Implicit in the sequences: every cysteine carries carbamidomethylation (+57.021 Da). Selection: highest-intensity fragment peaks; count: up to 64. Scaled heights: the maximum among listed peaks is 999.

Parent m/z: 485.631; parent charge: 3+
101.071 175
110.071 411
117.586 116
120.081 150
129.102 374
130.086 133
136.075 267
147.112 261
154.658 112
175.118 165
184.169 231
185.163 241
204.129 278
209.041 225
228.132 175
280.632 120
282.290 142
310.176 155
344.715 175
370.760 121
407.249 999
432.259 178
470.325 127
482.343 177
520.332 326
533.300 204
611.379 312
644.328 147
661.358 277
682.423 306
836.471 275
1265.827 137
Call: RLHLVSVVQLYK - 0.90
Intensity explained: 50% | Organism: Nitrospira moscoviensis | Order not fixed by the main ion series: R1-H3, V5-L10
Assignments:
101.071 immonium Q
110.071 immonium H
129.102 y1-H2O
130.086 y1-NH3
136.075 immonium Y
147.112 y1
204.129 b3(2+)
228.132 internal VQ
310.176 y2
344.715 b6-H2O(2+)
407.249 b3
520.332 b4

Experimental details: Species of origin: Nitrospira moscoviensis. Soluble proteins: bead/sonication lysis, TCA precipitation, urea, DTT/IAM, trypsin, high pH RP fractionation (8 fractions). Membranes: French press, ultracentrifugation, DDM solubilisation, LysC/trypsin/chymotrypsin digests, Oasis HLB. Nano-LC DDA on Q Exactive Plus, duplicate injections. Sample details: run type: fraction series; strain: M-1; genome: NZ_CP011801.1; material: cells; medium: NOB mineral salts medium with nitrite; setting: membrane bioreactor, steady state; extract: soluble protein fraction, high pH reversed-phase fractionated; fraction: high pH fraction 7. The proteins had been digested by trypsin.